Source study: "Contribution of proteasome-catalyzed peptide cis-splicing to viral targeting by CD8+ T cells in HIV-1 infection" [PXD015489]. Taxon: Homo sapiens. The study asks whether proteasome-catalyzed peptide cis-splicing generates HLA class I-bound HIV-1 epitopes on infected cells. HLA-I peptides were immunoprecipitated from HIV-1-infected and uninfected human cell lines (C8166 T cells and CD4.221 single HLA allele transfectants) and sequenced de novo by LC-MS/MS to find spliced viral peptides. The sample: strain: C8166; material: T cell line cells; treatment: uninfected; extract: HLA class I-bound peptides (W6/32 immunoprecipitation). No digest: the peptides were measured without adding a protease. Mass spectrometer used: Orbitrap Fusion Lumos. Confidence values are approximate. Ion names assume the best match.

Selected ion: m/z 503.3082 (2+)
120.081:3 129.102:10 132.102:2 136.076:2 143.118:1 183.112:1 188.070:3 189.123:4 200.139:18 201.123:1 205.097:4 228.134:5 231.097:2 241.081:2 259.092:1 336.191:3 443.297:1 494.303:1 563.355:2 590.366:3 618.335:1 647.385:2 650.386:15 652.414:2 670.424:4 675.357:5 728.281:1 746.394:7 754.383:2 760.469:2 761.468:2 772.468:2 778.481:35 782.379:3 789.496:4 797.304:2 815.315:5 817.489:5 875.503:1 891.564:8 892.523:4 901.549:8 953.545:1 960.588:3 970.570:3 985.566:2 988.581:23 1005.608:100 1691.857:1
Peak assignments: immonium F (120.081), y1+ (132.102), y2+ (189.123), a2+ (200.139), b2+ (228.134), y3+ (336.191), internal-KSKV (443.297), precursor-H2O++ (494.303), y5+ (563.355), y6+ (650.386), b6-H2O+ (652.414), b6+ (670.424), y7-H2O+ (760.469), y7+ (778.481), a7+ (789.496), b7+ (817.489), y8+ (891.564), precursor+ (1005.608)
Peptide call: NLKSKVFGL, near certain
Error: -0.0 ppm
Matched intensity: 67%
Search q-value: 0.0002
Organism: Homo sapiens
Neutral mass: 1004.602 Da
Order taken from the database: K5-V6